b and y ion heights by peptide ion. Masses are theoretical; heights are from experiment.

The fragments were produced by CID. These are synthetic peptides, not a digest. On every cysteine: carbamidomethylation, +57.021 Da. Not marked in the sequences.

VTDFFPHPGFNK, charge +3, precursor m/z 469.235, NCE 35
<peaks>
m/z 201.123 (I=8) = b2
m/z 350.182 (I=2) = y6^2
m/z 398.709 (I=4) = y7^2
m/z 422.703 (I=1) = b7^2
m/z 463.219 (I=16) = b4
m/z 545.777 (I=11) = y9^2
m/z 562.298 (I=4) = y5
m/z 603.291 (I=100) = y10^2
m/z 653.814 (I=20) = y11^2
m/z 796.410 (I=2) = y7
</peaks>

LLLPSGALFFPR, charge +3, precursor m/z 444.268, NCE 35
<peaks>
m/z 175.119 (I=5) = y1
m/z 210.124 (I=5) = y3^2
m/z 227.175 (I=20) = b2
m/z 272.172 (I=17) = y2
m/z 283.658 (I=55) = y4^2
m/z 340.259 (I=34) = b3
m/z 375.719 (I=3) = y6^2
m/z 404.229 (I=2) = y7^2
m/z 419.240 (I=74) = y3
m/z 437.312 (I=4) = b4
m/z 447.745 (I=8) = y8^2
m/z 496.272 (I=12) = y9^2
m/z 552.814 (I=44) = y10^2
m/z 566.309 (I=100) = y4
m/z 581.366 (I=2) = b6
m/z 609.356 (I=1) = y11^2
m/z 652.403 (I=22) = b7
m/z 679.393 (I=2) = y5
m/z 765.487 (I=10) = b8
m/z 894.483 (I=2) = y8
</peaks>

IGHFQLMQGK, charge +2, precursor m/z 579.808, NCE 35
<peaks>
m/z 204.134 (I=3) = y2
m/z 308.172 (I=9) = b3
m/z 332.193 (I=5) = y3
m/z 414.215 (I=2) = b7^2
m/z 455.240 (I=5) = b4
m/z 463.233 (I=8) = y4
m/z 494.755 (I=100) = y8^2
m/z 523.266 (I=24) = y9^2
m/z 696.383 (I=6) = b6
m/z 704.376 (I=14) = y6
m/z 827.423 (I=9) = b7
m/z 851.444 (I=29) = y7
m/z 955.482 (I=8) = b8
m/z 988.503 (I=1) = y8
m/z 1012.503 (I=3) = b9
</peaks>

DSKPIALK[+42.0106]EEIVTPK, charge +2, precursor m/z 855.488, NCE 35
<peaks>
m/z 244.166 (I=2) = y2
m/z 331.161 (I=2) = b3
m/z 345.213 (I=12) = y3
m/z 444.282 (I=3) = y4
m/z 541.298 (I=3) = b5
m/z 557.366 (I=5) = y5
m/z 612.335 (I=4) = b6
m/z 686.408 (I=7) = y6
m/z 690.411 (I=28) = y12^2
m/z 725.419 (I=7) = b7
m/z 733.909 (I=1) = b13^2
m/z 754.458 (I=20) = y13^2
m/z 782.435 (I=1) = b14^2
m/z 797.974 (I=89) = y14^2
m/z 815.451 (I=12) = y7
m/z 895.525 (I=5) = b8
m/z 985.556 (I=23) = y8
m/z 1024.567 (I=2) = b9
m/z 1098.641 (I=23) = y9
m/z 1153.610 (I=5) = b10
m/z 1169.678 (I=32) = y10
m/z 1266.694 (I=6) = b11
m/z 1282.762 (I=6) = y11
m/z 1365.762 (I=18) = b12
m/z 1379.814 (I=100) = y12
m/z 1466.810 (I=20) = b13
</peaks>

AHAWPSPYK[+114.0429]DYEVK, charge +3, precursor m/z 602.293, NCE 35
<peaks>
m/z 209.103 (I=12) = b2
m/z 233.614 (I=1) = b4^2
m/z 246.181 (I=13) = y2
m/z 280.140 (I=10) = b3
m/z 282.140 (I=1) = b5^2
m/z 325.656 (I=4) = b6^2
m/z 374.182 (I=2) = b7^2
m/z 375.224 (I=3) = y3
m/z 448.230 (I=8) = y6^2
m/z 455.714 (I=2) = b8^2
m/z 466.220 (I=16) = b4
m/z 529.761 (I=3) = y7^2
m/z 538.287 (I=11) = y4
m/z 563.273 (I=3) = b5
m/z 576.783 (I=5) = b9^2
m/z 578.288 (I=100) = y8^2
m/z 621.804 (I=3) = y9^2
m/z 634.296 (I=5) = b10^2
m/z 650.305 (I=23) = b6
m/z 653.314 (I=16) = y5
m/z 670.330 (I=40) = y10^2
m/z 715.828 (I=4) = b11^2
m/z 747.357 (I=2) = b7
m/z 763.370 (I=14) = y11^2
m/z 780.349 (I=12) = b12^2
m/z 798.888 (I=33) = y12^2
m/z 829.884 (I=12) = b13^2
m/z 895.452 (I=10) = y6
m/z 910.421 (I=8) = b8
m/z 1058.515 (I=5) = y7
m/z 1155.568 (I=7) = y8
m/z 1339.653 (I=2) = y10
</peaks>

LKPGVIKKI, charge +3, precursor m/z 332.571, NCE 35
<peaks>
m/z 242.186 (I=8) = b2
m/z 251.192 (I=2) = y4^2
m/z 260.197 (I=2) = y2
m/z 368.758 (I=2) = b7^2
m/z 377.763 (I=100) = y7^2
m/z 388.292 (I=2) = y3
m/z 432.805 (I=4) = b8^2
m/z 441.810 (I=39) = y8^2
m/z 495.329 (I=2) = b5
m/z 501.376 (I=2) = y4
</peaks>

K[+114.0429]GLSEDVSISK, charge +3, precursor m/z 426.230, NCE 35
<peaks>
m/z 147.113 (I=2) = y1
m/z 217.634 (I=5) = y4^2
m/z 234.145 (I=14) = y2
m/z 250.645 (I=2) = b4^2
m/z 267.168 (I=13) = y5^2
m/z 300.167 (I=3) = b2
m/z 315.166 (I=22) = b5^2
m/z 324.682 (I=17) = y6^2
m/z 347.229 (I=20) = y3
m/z 372.680 (I=40) = b6^2
m/z 389.203 (I=4) = y7^2
m/z 413.251 (I=65) = b3
m/z 432.719 (I=2) = y8^2
m/z 434.261 (I=100) = y4
m/z 465.730 (I=12) = b8^2
m/z 489.261 (I=1) = y9^2
m/z 500.283 (I=10) = b4
m/z 522.272 (I=4) = b9^2
m/z 533.329 (I=23) = y5
m/z 565.788 (I=5) = b10^2
m/z 629.325 (I=14) = b5
m/z 648.356 (I=27) = y6
m/z 744.352 (I=25) = b6
m/z 777.399 (I=2) = y7
m/z 843.421 (I=2) = b7
m/z 864.431 (I=1) = y8
</peaks>

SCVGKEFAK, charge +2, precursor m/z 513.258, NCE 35
<peaks>
m/z 147.113 (I=2) = y1
m/z 218.150 (I=5) = y2
m/z 248.070 (I=35) = b2
m/z 347.138 (I=8) = b3
m/z 365.218 (I=15) = y3
m/z 389.727 (I=8) = y7^2
m/z 404.160 (I=3) = b4
m/z 440.205 (I=2) = b8^2
m/z 469.742 (I=20) = y8^2
m/z 494.261 (I=14) = y4
m/z 532.255 (I=3) = b5
m/z 622.356 (I=9) = y5
m/z 661.297 (I=23) = b6
m/z 679.377 (I=100) = y6
m/z 778.446 (I=91) = y7
m/z 808.366 (I=8) = b7
m/z 879.403 (I=23) = b8
</peaks>

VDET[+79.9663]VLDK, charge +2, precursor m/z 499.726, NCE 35
<peaks>
m/z 147.113 (I=3) = y1
m/z 215.103 (I=27) = b2
m/z 262.140 (I=21) = y2
m/z 328.157 (I=2) = y5^2
m/z 344.145 (I=6) = b3
m/z 375.224 (I=32) = y3
m/z 392.678 (I=3) = y6^2
m/z 450.192 (I=100) = y7^2
m/z 474.292 (I=14) = y4
m/z 525.159 (I=3) = b4
m/z 624.228 (I=6) = b5
m/z 655.306 (I=10) = y5
m/z 737.312 (I=2) = b6
m/z 784.349 (I=42) = y6
m/z 852.339 (I=7) = b7
m/z 899.376 (I=33) = y7
</peaks>

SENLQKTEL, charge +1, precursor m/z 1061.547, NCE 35
<peaks>
m/z 331.125 (I=7) = b3
m/z 444.209 (I=19) = b4
m/z 490.287 (I=30) = y4
m/z 572.267 (I=26) = b5
m/z 618.346 (I=10) = y5
m/z 700.362 (I=15) = b6
m/z 731.430 (I=7) = y6
m/z 801.410 (I=70) = b7
m/z 845.473 (I=25) = y7
m/z 930.453 (I=100) = b8
</peaks>

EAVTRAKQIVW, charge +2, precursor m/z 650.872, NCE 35
<peaks>
m/z 201.087 (I=8) = b2
m/z 205.097 (I=11) = y1
m/z 300.155 (I=4) = b3
m/z 304.166 (I=25) = y2
m/z 378.722 (I=4) = b7^2
m/z 417.250 (I=2) = y3
m/z 442.751 (I=11) = b8^2
m/z 450.774 (I=4) = y7^2
m/z 499.293 (I=21) = b9^2
m/z 501.298 (I=6) = y8^2
m/z 545.308 (I=13) = y4
m/z 548.827 (I=100) = b10^2
m/z 550.832 (I=13) = y9^2
m/z 557.304 (I=30) = b5
m/z 586.351 (I=21) = y10^2
m/z 628.341 (I=45) = b6
m/z 673.403 (I=4) = y5
m/z 744.440 (I=4) = y6
m/z 756.436 (I=36) = b7
m/z 884.495 (I=26) = b8
m/z 900.541 (I=4) = y7
m/z 997.579 (I=55) = b9
m/z 1001.589 (I=6) = y8
m/z 1096.647 (I=9) = b10
</peaks>

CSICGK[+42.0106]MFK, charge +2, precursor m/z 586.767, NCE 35
<peaks>
m/z 248.070 (I=13) = b2
m/z 294.181 (I=12) = y2
m/z 298.167 (I=1) = y4^2
m/z 326.678 (I=4) = y5^2
m/z 361.154 (I=20) = b3
m/z 374.659 (I=12) = b6^2
m/z 406.693 (I=5) = y6^2
m/z 425.222 (I=18) = y3
m/z 440.180 (I=5) = b7^2
m/z 463.235 (I=16) = y7^2
m/z 506.751 (I=3) = y8^2
m/z 513.714 (I=7) = b8^2
m/z 521.185 (I=14) = b4
m/z 578.206 (I=58) = b5
m/z 595.327 (I=7) = y4
m/z 652.349 (I=51) = y5
m/z 748.312 (I=7) = b6
m/z 812.379 (I=100) = y6
m/z 879.352 (I=11) = b7
m/z 925.463 (I=54) = y7
m/z 1012.495 (I=6) = y8
m/z 1026.421 (I=16) = b8
</peaks>

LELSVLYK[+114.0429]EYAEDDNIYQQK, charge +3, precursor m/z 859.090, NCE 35
<peaks>
m/z 243.134 (I=4) = b2
m/z 275.171 (I=4) = y2
m/z 283.650 (I=1) = y4^2
m/z 340.192 (I=2) = y5^2
m/z 356.218 (I=11) = b3
m/z 397.214 (I=2) = y6^2
m/z 403.230 (I=9) = y3
m/z 443.250 (I=5) = b4
m/z 512.241 (I=4) = y8^2
m/z 530.805 (I=3) = b8^2
m/z 542.318 (I=24) = b5
m/z 566.293 (I=51) = y4
m/z 576.762 (I=7) = y9^2
m/z 595.327 (I=2) = b9^2
m/z 612.281 (I=6) = y10^2
m/z 655.403 (I=19) = b6
m/z 676.858 (I=6) = b10^2
m/z 679.377 (I=10) = y5
m/z 693.812 (I=18) = y11^2
m/z 712.377 (I=13) = b11^2
m/z 758.334 (I=18) = y12^2
m/z 776.898 (I=14) = b12^2
m/z 793.420 (I=33) = y6
m/z 818.466 (I=17) = b7
m/z 834.412 (I=18) = b13^2
m/z 879.402 (I=38) = y13^2
m/z 908.447 (I=12) = y7
m/z 948.947 (I=12) = b15^2
m/z 960.934 (I=100) = y14^2
m/z 1005.489 (I=41) = b16^2
m/z 1017.476 (I=66) = y15^2
m/z 1023.474 (I=24) = y8
m/z 1060.604 (I=12) = b8
m/z 1067.010 (I=21) = y16^2
m/z 1087.020 (I=7) = b17^2
m/z 1110.526 (I=83) = y17^2
m/z 1151.050 (I=21) = b18^2
m/z 1152.517 (I=20) = y9
m/z 1167.068 (I=82) = y18^2
m/z 1189.646 (I=8) = b9
m/z 1215.079 (I=16) = b19^2
m/z 1223.554 (I=16) = y10
m/z 1231.590 (I=12) = y19^2
m/z 1352.710 (I=8) = b10
m/z 1386.617 (I=2) = y11
m/z 1423.747 (I=6) = b11
m/z 1515.660 (I=1) = y12
m/z 1552.789 (I=1) = b12
</peaks>

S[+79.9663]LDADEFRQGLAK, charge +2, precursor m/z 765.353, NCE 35
<peaks>
m/z 218.150 (I=1) = y2
m/z 281.090 (I=2) = b2
m/z 331.234 (I=1) = y3
m/z 388.255 (I=4) = y4
m/z 396.117 (I=3) = b3
m/z 410.245 (I=3) = y7^2
m/z 467.154 (I=1) = b4
m/z 474.767 (I=22) = y8^2
m/z 516.314 (I=4) = y5
m/z 532.280 (I=6) = y9^2
m/z 567.799 (I=100) = y10^2
m/z 582.181 (I=3) = b5
m/z 600.240 (I=1) = b10^2
m/z 625.312 (I=53) = y11^2
m/z 656.782 (I=2) = b11^2
m/z 672.415 (I=22) = y6
m/z 681.854 (I=60) = y12^2
m/z 692.301 (I=3) = b12^2
m/z 711.223 (I=2) = b6
m/z 819.484 (I=14) = y7
m/z 948.526 (I=23) = y8
m/z 1014.393 (I=2) = b8
m/z 1063.553 (I=7) = y9
m/z 1134.590 (I=4) = y10
m/z 1142.451 (I=2) = b9
m/z 1249.617 (I=1) = y11
m/z 1312.557 (I=6) = b11
m/z 1383.594 (I=7) = b12
</peaks>